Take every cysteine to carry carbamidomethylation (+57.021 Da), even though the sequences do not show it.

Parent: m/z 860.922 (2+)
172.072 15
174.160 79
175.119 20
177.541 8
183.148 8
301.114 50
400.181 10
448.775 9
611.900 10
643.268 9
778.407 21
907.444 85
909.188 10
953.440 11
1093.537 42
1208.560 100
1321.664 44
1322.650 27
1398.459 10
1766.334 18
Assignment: GNEVLDSVEATGSSLSR (confident)
Modified residues: none | Calculated monoisotopic mass: 1719.8275 Da | Matched intensity: 66% | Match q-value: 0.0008 | Taxon: Caenorhabditis elegans | Measured neutral mass: 1719.829 Da | Stretches of unproven order: G1-N2, S7-V8, A10-S16
Peak labels:
| m/z | ion |
|---|---|
| 172.072 | b2 |
| 175.119 | y1 |
| 301.114 | b3 |
| 400.181 | b4 |
| 778.407 | y8 |
| 907.444 | y9 |
| 1093.537 | y11 |
| 1208.560 | y12 |
| 1321.664 | y13 |

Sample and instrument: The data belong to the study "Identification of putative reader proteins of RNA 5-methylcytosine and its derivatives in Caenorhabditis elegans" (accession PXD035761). The sample was sourced from Caenorhabditis elegans. Conditions of this sample: material: whole worm lysate, RNA bait pulldown; time: gravid adult; medium: NGM plates with E. coli HB101. Cleaved with trypsin. Tandem mass spectra were obtained on Q Exactive. Fragment m/z values are singly charged equivalents where a charge could be assigned, and as recorded otherwise.